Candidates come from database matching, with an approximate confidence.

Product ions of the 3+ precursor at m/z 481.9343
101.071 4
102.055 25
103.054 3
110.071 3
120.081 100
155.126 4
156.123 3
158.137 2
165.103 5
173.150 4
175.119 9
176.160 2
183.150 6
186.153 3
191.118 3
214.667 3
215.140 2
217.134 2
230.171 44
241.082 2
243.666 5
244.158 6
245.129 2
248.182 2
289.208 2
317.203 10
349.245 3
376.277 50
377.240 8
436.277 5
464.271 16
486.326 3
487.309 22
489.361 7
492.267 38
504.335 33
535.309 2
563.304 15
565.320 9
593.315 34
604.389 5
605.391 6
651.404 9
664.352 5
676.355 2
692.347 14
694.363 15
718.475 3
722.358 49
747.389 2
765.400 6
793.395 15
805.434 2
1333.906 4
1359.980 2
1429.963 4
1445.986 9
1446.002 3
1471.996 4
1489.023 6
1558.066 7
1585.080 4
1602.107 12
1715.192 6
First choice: (+229.16)-SFEEAFQK(+229.16) [secure]
Modifications: a TMT 6/10/11-plex tag on the N-terminus and a TMT 6/10/11-plex tag on K8; Mass error: -0.0 ppm; Intensity explained: 65%; Cleavages seen: 7 of 7; Organism: Homo sapiens; Observed mass: 1442.781 Da
Fragment annotation: 376.277 y1; 504.335 y2; 651.404 y3; 317.203 b1; 464.271 b2; 593.315 b3; 722.358 b4; 793.395 b5; 486.326 y2-H2O; 487.309 y2-NH3; 244.158 y2-NH3++; 289.208 a1; 436.277 a2; 565.320 a3; 694.363 a4; 765.400 a5; 101.071 imm. Q; 102.055 imm. E; 120.081 imm. F; 230.171 cleaved tag

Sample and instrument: organism=Homo sapiens. Proteins were subjected to digestion with trypsin. Note that the instrument was Q Exactive HF-X. Charge deconvolution was applied to those fragments whose charge was readable.